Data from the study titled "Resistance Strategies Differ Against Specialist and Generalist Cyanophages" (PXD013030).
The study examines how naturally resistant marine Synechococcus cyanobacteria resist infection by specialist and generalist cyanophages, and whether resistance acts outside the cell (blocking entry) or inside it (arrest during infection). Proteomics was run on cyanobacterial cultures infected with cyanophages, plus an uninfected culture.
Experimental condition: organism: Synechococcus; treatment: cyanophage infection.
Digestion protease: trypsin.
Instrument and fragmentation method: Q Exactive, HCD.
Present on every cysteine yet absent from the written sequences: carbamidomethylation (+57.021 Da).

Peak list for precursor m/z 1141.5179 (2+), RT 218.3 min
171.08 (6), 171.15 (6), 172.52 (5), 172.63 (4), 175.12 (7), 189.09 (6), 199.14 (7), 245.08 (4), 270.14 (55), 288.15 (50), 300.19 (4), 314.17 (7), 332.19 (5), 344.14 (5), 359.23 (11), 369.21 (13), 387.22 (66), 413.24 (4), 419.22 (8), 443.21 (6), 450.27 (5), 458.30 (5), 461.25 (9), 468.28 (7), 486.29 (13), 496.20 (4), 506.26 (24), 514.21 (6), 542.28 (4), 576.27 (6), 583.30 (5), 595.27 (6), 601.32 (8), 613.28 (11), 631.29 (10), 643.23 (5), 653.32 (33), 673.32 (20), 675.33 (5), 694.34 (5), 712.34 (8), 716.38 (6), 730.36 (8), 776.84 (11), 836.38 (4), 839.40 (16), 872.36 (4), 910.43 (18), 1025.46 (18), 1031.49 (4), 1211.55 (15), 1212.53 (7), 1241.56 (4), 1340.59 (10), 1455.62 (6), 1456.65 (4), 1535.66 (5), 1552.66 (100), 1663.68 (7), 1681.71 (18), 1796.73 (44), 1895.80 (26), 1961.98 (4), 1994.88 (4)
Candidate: STVVVDEPDEWDAWFSSNAK (0.99)
Cleavages seen: 16 of 19 | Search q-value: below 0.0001 | Measured neutral mass: 2281.021 Da | Order taken from the database: S1-T2, N18-K20
Matched peaks:
b2-H2O	171.08
int(VV-CO)	171.15
b2	189.09
int(VV)	199.14
int(DE)	245.08
b3-H2O	270.14
b3	288.15
int(TVV)	300.19
int(VVD)	314.17
y3	332.19
int(VDE)	344.14
a4	359.23
b4-H2O	369.21
b4	387.22
int(VVVD)	413.24
y4	419.22
int(VVDE)	443.21
a5	458.30
b5-H2O	468.28
b5	486.29
y5	506.26
b6-H2O	583.30
b6	601.32
int(PDEWD)	643.23
y6	653.32
b7-H2O	712.34
b7	730.36
y13++	776.84
y7	839.40
y8	910.43
y9	1025.46
y10	1211.55
y11	1340.59
y12	1455.62
y13	1552.66
y14-H2O	1663.68
y14	1681.71
y15	1796.73
y16	1895.80
y17	1994.88